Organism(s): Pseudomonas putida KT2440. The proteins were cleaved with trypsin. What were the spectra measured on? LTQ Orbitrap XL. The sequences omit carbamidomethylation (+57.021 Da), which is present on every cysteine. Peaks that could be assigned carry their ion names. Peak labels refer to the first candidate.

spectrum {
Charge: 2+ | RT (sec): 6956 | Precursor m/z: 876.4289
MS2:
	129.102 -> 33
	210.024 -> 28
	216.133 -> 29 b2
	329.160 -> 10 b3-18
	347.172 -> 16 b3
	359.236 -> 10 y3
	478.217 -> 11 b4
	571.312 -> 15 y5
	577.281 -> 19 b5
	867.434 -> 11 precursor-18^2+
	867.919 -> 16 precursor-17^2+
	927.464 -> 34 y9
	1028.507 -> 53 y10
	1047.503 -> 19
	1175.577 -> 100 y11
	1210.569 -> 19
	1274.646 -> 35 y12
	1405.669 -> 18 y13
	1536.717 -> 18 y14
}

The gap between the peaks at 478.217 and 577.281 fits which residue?
The match is valine (V): gap 99.064, residue mass 99.068.

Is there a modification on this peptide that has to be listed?
No modifications to list.

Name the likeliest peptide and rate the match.
1. SKMMVFTGNANPDLAR (very strong, 99%)